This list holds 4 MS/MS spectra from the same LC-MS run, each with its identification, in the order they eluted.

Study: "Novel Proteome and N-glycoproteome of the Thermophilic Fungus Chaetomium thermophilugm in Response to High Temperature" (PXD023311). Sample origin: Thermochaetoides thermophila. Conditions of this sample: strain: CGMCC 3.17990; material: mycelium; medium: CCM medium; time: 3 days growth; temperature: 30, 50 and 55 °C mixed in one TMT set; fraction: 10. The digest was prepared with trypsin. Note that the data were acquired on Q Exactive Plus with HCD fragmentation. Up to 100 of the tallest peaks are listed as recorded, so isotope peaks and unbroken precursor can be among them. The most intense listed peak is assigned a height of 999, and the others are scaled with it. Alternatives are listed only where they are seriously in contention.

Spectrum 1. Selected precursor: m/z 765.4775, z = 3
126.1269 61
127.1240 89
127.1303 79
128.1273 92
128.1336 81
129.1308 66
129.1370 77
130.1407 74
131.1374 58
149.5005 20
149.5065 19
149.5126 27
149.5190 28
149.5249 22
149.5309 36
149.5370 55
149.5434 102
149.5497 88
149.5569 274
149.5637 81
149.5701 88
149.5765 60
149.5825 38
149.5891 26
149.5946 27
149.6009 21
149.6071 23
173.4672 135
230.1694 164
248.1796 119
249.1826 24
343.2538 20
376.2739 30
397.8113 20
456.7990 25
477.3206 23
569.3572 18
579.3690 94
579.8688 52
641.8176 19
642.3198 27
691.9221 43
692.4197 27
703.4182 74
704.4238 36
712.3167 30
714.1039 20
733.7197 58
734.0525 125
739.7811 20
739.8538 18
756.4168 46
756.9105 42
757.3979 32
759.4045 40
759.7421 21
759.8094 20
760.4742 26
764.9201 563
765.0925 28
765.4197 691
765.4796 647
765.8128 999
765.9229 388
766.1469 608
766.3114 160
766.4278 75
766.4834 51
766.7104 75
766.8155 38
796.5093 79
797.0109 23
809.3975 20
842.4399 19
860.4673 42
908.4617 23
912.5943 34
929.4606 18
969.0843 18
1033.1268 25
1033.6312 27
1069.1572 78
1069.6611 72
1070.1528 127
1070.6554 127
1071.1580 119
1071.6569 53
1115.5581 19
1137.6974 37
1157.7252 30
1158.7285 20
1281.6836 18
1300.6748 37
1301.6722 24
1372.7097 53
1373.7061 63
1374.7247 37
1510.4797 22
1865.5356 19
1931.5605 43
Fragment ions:
y1 376.2739
y2 477.3206
y4 703.4182
y6 1157.7252
y6^2+ 579.3690
y8^2+ 691.9221
b4 912.5943
b4^2+ 456.7990
b6 1137.6974
b6^2+ 569.3572
b8^2+ 796.5093
precursor-NH3^3+ 759.8094
precursor^3+ 765.4796
tag ion 230.1694
reporter 126.1269
reporter 127.1240
reporter 127.1303
reporter 128.1273
reporter 128.1336
reporter 129.1308
reporter 129.1370
reporter 130.1407
reporter 131.1374
y6^2+ 13C 579.8688
y8^2+ 13C 692.4197
y4 13C 704.4238
precursor^3+ 13C 765.8128
precursor^3+ 13C2 766.1469
precursor^3+ 13C3 766.4834
b8^2+ 13C 797.0109
y6 13C 1158.7285
Matches:
  [TMT6plex]-EK[TMT6plex]PVPQPK[TMT6plex]PETK[TMT6plex]	0.90
Share of listed intensity explained: 43%
Organism: Chaetomium thermophilum
Neutral mass: 2293.411 Da

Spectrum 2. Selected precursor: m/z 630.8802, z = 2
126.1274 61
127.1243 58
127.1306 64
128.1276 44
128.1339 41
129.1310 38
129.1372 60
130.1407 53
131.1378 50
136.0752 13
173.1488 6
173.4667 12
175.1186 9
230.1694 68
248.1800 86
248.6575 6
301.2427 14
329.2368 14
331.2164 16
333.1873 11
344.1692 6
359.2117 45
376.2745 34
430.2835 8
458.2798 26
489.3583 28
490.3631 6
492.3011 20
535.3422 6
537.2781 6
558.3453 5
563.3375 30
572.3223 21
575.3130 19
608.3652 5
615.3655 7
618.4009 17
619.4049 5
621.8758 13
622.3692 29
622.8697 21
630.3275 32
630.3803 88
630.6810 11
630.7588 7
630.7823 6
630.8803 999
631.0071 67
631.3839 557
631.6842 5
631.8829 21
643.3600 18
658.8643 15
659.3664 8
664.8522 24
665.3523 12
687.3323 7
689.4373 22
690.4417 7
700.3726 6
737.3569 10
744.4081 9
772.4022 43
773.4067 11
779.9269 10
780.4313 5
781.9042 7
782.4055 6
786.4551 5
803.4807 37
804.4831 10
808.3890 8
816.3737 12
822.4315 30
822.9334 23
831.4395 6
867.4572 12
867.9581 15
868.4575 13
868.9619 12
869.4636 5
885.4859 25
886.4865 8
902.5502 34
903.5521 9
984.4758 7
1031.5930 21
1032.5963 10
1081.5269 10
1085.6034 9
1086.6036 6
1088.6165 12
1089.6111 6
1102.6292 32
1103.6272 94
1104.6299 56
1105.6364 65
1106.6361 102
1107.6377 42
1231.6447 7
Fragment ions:
y1 376.2745
y2 489.3583
y3 618.4009
y4 689.4373
y5 803.4807
y6 902.5502
b1 359.2117
b2 458.2798
b3 572.3223
b4 643.3600
b5 772.4022
b6 885.4859
y5-NH3 786.4551
a1 331.2164
a2 430.2835
a4 615.3655
a5 744.4081
precursor-H2O^2+ 621.8758
precursor-NH3^2+ 622.3692
precursor^2+ 630.8803
tag ion 230.1694
reporter 126.1274
reporter 127.1243
reporter 127.1306
reporter 128.1276
reporter 128.1339
reporter 129.1310
reporter 129.1372
reporter 130.1407
reporter 131.1378
y2 13C 490.3631
y3 13C 619.4049
precursor-NH3^2+ 13C 622.8697
precursor^2+ 13C 631.3839
precursor^2+ 13C2 631.8829
y4 13C 690.4417
b5 13C 773.4067
y5 13C 804.4831
b6 13C 886.4865
y6 13C 903.5521
Matches:
  [TMT6plex]-EVNAELK[TMT6plex]	0.99
Share of listed intensity explained: 68%
Organism: Chaetomium thermophilum
Neutral mass: 1259.746 Da

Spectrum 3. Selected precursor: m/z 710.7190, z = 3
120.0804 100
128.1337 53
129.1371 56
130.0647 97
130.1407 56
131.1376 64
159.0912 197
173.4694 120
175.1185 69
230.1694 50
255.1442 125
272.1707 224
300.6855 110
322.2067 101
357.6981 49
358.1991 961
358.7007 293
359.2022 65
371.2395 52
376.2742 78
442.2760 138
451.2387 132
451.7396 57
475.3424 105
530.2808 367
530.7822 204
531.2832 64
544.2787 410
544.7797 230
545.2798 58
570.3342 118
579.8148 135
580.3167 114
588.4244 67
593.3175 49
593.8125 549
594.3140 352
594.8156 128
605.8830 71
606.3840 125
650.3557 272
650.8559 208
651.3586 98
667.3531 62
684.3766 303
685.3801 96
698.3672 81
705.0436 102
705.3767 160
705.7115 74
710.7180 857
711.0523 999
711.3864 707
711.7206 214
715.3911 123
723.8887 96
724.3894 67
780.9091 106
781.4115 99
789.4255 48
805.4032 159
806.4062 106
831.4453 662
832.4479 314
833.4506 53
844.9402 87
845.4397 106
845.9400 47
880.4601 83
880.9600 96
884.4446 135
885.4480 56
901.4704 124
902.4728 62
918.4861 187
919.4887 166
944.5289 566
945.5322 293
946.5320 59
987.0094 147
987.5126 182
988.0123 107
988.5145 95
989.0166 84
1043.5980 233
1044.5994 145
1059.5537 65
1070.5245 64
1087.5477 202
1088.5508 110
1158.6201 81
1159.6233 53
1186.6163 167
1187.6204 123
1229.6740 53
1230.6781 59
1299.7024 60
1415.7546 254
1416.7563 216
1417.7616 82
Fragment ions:
y1 175.1185
y2 272.1707
y3 371.2395
y4 442.2760
y5 570.3342
y6 684.3766
y7 831.4453
y8 944.5289
y9 1043.5980
y10 1229.6740
y11 1415.7546
b3^2+ 300.6855
b4 715.3911
b4^2+ 358.1991
b5 901.4704
b5^2+ 451.2387
b6 1087.5477
b6^2+ 544.2787
b7 1186.6163
b7^2+ 593.8125
b8 1299.7024
b8^2+ 650.3557
b9^2+ 723.8887
b10^2+ 780.9091
b11^2+ 844.9402
b12^2+ 880.4601
y2-NH3 255.1442
y6-NH3 667.3531
b4-NH3 698.3672
b5-NH3 884.4446
b6-NH3 1070.5245
a6 1059.5537
a7 1158.6201
precursor-NH3^3+ 705.0436
precursor^3+ 710.7180
imm F 120.0804
imm W 159.0912
tag ion 230.1694
reporter 128.1337
reporter 129.1371
reporter 130.1407
reporter 131.1376
b4^2+ 13C 358.7007
b4^2+ 13C2 359.2022
b5^2+ 13C 451.7396
b6^2+ 13C 544.7797
b6^2+ 13C2 545.2798
b7^2+ 13C 594.3140
b7^2+ 13C2 594.8156
b8^2+ 13C 650.8559
b8^2+ 13C2 651.3586
y6 13C 685.3801
precursor-NH3^3+ 13C 705.3767
precursor-NH3^3+ 13C2 705.7115
precursor^3+ 13C 711.0523
precursor^3+ 13C2 711.3864
precursor^3+ 13C3 711.7206
b9^2+ 13C 724.3894
b10^2+ 13C 781.4115
y7 13C 832.4479
y7 13C2 833.4506
b11^2+ 13C 845.4397
b11^2+ 13C2 845.9400
b12^2+ 13C 880.9600
b5-NH3 13C 885.4480
b5 13C 902.4728
y8 13C 945.5322
y8 13C2 946.5320
y9 13C 1044.5994
b6 13C 1088.5508
a7 13C 1159.6233
b7 13C 1187.6204
y10 13C 1230.6781
y11 13C 1416.7563
y11 13C2 1417.7616
Matches:
  [TMT6plex]-VRDDWWVIFNQAVPR	0.99
Share of listed intensity explained: 82%
Organism: Chaetomium thermophilum
Neutral mass: 2129.135 Da

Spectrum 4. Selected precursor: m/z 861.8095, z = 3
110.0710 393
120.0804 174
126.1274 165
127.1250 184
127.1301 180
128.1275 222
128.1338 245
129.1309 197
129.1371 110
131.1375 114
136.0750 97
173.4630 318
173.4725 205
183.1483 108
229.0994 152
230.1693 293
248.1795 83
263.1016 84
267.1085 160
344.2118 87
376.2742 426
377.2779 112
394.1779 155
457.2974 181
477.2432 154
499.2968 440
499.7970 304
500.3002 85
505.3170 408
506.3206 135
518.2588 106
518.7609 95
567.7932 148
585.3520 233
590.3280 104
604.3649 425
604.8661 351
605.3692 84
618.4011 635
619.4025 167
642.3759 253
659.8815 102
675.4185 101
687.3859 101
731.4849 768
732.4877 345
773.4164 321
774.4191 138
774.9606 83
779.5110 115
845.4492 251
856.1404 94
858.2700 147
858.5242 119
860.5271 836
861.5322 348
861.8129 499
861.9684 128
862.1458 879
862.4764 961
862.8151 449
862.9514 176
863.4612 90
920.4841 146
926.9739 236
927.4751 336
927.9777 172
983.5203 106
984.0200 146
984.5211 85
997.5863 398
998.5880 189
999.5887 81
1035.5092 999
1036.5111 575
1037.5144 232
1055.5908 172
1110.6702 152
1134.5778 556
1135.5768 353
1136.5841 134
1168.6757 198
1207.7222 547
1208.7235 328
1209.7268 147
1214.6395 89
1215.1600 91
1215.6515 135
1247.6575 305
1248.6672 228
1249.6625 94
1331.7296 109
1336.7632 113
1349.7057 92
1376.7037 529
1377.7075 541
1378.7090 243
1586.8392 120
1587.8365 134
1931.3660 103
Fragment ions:
y1 376.2742
y2 505.3170
y3 618.4011
y4 731.4849
y6 997.5863
y6^2+ 499.2968
y7 1110.6702
y8 1207.7222
y8^2+ 604.3649
y9 1336.7632
y11^2+ 774.9606
b1 344.2118
b2 457.2974
b3 585.3520
b4 642.3759
b5 773.4164
b6 920.4841
b7 1035.5092
b8 1134.5778
b9 1247.6575
b10 1376.7037
b12 1586.8392
b14^2+ 926.9739
b15^2+ 983.5203
y9-H2O^2+ 659.8815
precursor-NH3^3+ 856.1404
precursor^3+ 861.8129
internal FD 263.1016
internal HE 267.1085
internal EPLH 477.2432
internal PLHEL 590.3280
imm H 110.0710
imm F 120.0804
tag ion 230.1693
reporter 126.1274
reporter 127.1250
reporter 127.1301
reporter 128.1275
reporter 128.1338
reporter 129.1309
reporter 129.1371
reporter 131.1375
y1 13C 377.2779
y6^2+ 13C 499.7970
y6^2+ 13C2 500.3002
y2 13C 506.3206
y8^2+ 13C 604.8661
y8^2+ 13C2 605.3692
y3 13C 619.4025
y4 13C 732.4877
b5 13C 774.4191
precursor^3+ 13C 862.1458
precursor^3+ 13C2 862.4764
precursor^3+ 13C3 862.8151
b14^2+ 13C 927.4751
b14^2+ 13C2 927.9777
b15^2+ 13C 984.0200
b15^2+ 13C2 984.5211
y6 13C 998.5880
y6 13C2 999.5887
b7 13C 1036.5111
b7 13C2 1037.5144
b8 13C 1135.5768
b8 13C2 1136.5841
y8 13C 1208.7235
y8 13C2 1209.7268
b9 13C 1248.6672
b9 13C2 1249.6625
b10 13C 1377.7075
b10 13C2 1378.7090
b12 13C 1587.8365
Matches:
  [TMT6plex]-NIQGMFDVLEPLHELLEK[TMT6plex]	0.99
Share of listed intensity explained: 80%
Organism: Chaetomium thermophilum
Neutral mass: 2582.407 Da